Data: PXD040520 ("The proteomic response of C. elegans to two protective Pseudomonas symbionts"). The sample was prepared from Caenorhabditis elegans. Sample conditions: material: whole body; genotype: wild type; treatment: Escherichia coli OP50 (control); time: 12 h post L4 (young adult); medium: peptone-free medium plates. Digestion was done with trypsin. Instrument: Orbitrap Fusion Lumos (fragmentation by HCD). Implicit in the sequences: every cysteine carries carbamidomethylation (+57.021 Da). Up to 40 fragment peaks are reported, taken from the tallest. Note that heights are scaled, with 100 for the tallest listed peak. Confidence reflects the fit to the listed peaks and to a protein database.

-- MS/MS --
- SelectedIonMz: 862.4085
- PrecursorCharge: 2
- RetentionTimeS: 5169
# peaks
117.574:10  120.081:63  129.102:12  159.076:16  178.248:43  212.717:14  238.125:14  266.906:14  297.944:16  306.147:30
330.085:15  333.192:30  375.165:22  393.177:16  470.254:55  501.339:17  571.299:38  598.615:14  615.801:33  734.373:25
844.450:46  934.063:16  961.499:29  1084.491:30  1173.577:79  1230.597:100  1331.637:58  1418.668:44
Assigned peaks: 120.08 Imm-F, 129.10 y1-H2O, 159.08 b2, 306.15 b3, 333.19 y2, 375.17 b4-H2O, 393.18 b4, 470.25 y3, 571.30 y4, 615.80 y10++, 734.37 y5, 961.50 y7, 1173.58 y9, 1230.60 y10, 1331.64 y11, 1418.67 y12
Candidate peptides:
1. TGFSTGPDVQYTHWK - 0.99
Mods: none | Error: +1.3 ppm | Bonds covered: 10 of 14 | Source protein: Protein arginine N-methyltransferase 1 (prmt-1, Q9U2X0) | Residues: 276-290 | Organism: Caenorhabditis elegans | Neutral mass: 1722.802 Da